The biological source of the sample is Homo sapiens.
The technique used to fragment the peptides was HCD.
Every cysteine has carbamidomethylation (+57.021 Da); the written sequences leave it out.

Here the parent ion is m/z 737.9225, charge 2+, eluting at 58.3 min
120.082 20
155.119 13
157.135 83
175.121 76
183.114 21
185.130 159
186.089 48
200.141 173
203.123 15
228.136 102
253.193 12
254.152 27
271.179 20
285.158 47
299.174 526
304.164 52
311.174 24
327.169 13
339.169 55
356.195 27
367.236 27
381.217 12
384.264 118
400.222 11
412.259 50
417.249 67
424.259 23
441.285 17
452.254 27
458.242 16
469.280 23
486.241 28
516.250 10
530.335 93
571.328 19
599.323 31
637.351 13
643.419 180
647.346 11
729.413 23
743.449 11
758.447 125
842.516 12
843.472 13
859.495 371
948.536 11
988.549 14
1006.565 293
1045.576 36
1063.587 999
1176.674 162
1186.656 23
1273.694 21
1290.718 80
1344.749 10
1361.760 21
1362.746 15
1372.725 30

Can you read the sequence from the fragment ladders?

The 2+ precursor ion, m/z 737.9225, has neutral mass 1473.830 Da.

y ladder, read from the C-terminal end, beginning with water plus a proton (19.018):
y1 175.121: +156.103 = R
y2 304.164: +129.043 = E
y3 417.249: +113.085 = L/I
y4 530.335: +113.086 = L/I
y5 643.419: +113.084 = L/I
y6 758.447: +115.028 = D
y7 859.495: +101.048 = T
y8 1006.565: +147.070 = F
y9 1063.587: +57.022 = G
y10 1176.674: +113.087 = L/I
y11 1290.718: +114.044 = N
y12 1361.760: +71.042 = A
Final y -> MH+: 113.08 = L/I

b ladder from the N-terminus, baseline proton = 1.007:
b2 185.130: +184.123 = perhaps A + L/I (order unknown)
b3 299.174: +114.044 = N
b4 412.259: +113.085 = L/I
b5 469.280: +57.021 = G

Record: peptide LANLGFTDILLER, matched; mass 1473.819 Da, calculated. The mass differences alone cannot distinguish L from I.

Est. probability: 0.99
Peak labels: 1063.587 y9; 299.174 b3; 859.495 y7; 1006.565 y8; 643.419 y5; 200.141 NL-CO internal; 1176.674 y10; 185.130 b2; 758.447 y6; 384.264 a4; 228.136 NL internal; 530.335 y4; 157.135 a2; 1290.718 y11; 175.121 y1; 417.249 y3; 304.164 y2; 412.259 b4; 186.089 AN internal; 285.158 NLG internal; 1045.576 y9-H2O; 599.323 b6-NH3; 452.254 b5-NH3; 356.195 ANLG internal; 729.413 prec-NH3++; 469.280 b5; 1273.694 y11-NH3; 1361.760 y12; 271.179 a3; 120.082 immonium F; 441.285 a5; 988.549 y8-H2O; 637.351 y11-NH3++; 400.222 y3-NH3